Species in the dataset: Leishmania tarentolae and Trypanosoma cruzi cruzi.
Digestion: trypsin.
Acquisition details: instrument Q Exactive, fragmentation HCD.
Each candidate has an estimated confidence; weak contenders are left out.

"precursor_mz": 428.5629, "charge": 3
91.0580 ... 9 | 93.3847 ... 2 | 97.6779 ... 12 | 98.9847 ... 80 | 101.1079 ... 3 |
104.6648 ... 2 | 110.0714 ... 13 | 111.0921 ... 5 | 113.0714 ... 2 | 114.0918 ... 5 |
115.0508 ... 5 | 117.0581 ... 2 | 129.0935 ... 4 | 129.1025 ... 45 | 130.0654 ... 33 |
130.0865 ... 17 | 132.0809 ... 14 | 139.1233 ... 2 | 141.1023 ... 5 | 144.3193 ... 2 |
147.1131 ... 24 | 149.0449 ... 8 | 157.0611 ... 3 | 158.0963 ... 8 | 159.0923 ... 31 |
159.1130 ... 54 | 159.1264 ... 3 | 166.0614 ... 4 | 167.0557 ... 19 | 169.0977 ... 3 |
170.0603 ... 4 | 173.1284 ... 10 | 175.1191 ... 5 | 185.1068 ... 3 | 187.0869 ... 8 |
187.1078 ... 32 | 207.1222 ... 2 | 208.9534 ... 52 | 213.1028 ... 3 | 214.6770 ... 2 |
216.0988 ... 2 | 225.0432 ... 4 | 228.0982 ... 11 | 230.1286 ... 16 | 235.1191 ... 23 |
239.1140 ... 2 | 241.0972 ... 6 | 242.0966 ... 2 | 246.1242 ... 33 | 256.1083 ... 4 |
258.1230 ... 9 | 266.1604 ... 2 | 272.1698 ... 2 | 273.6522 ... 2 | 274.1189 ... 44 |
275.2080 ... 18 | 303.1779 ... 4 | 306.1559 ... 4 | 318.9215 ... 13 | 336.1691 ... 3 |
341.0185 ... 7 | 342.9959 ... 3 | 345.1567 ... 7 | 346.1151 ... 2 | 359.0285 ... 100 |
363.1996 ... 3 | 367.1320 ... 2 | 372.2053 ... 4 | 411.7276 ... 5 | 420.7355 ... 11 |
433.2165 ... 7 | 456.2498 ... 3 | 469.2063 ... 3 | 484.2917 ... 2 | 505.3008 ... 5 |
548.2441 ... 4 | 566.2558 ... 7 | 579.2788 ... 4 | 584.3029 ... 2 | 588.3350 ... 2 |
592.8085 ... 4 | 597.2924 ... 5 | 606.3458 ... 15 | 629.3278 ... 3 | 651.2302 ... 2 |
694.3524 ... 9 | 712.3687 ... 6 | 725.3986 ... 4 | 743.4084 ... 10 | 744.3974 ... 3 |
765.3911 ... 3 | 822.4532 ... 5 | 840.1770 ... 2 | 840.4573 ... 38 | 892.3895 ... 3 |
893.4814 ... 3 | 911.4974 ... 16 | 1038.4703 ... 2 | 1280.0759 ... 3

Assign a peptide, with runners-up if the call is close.
  VSWAPHTTEKK	99%

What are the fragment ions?
* 159.1130 = a2
* 129.1025 = y1-H2O
* 840.4573 = y7
* 187.1078 = b2
* 159.0923 = immonium W
* 147.1131 = y1
* 275.2080 = y2
* 130.0865 = y1-NH3
* 911.4974 = y8
* 606.3458 = y5
* 110.0714 = immonium H
* 420.7355 = y7 2+
* 743.4084 = y6
* 694.3524 = int. PHTTEK
* 566.2558 = int. PHTTE
* 345.1567 = int. SWA
* 822.4532 = y7-H2O
* 505.3008 = y4
* 411.7276 = y7-H2O 2+
* 592.8085 = y10 2+
* 306.1559 = int. APH
* 725.3986 = y6-H2O
* 372.2053 = y6 2+
* 336.1691 = int. PHT
* 469.2063 = int. HTTE
* 893.4814 = y8-H2O
* 456.2498 = y8 2+
* 363.1996 = y6-H2O 2+
* 169.0977 = b2-H2O
* 101.1079 = immonium K
* 588.3350 = y5-H2O

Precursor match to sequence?
Error -0.1 ppm vs. calculated m/z 428.5629.

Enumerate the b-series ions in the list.
b2.